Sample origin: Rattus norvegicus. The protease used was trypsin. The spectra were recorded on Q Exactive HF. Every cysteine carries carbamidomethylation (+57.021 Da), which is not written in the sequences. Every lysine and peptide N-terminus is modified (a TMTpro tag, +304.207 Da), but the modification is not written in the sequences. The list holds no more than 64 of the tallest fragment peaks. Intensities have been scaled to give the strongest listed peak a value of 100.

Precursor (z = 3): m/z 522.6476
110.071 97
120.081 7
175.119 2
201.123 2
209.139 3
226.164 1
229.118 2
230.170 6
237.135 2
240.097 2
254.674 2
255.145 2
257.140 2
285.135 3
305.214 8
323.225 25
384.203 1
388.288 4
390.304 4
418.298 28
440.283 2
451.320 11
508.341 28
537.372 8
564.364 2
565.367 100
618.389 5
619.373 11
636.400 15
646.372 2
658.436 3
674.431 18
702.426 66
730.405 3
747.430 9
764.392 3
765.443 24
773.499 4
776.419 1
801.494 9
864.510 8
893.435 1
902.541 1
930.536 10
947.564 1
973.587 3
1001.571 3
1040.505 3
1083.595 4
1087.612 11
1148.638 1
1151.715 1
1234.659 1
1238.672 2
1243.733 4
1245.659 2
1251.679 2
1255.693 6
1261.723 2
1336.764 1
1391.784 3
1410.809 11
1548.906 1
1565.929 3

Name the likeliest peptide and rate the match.
  LFHVEQGK, probability 99%

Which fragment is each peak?
y1 451.32; y1(2+) 226.16; y2 508.34; y2(2+) 254.67; y3 636.40; y4 765.44; y5 864.51; y6 1001.57; y7 1148.64; b1 418.30; b2 565.37; b3 702.43; b4 801.49; b5 930.54; y3-H2O 618.39; y3-NH3 619.37; y4-H2O 747.43; a1 390.30; a2 537.37; a3 674.43; a4 773.50; a5 902.54; precursor 1565.93; int VE-CO 201.12; int HV-CO 209.14; int VE 229.12; int HV 237.14; int FH-CO 257.14; int FH 285.14; int FHV 384.20; H immonium 110.07; F immonium 120.08; cleaved tag 305.21

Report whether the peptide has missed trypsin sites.
There are none.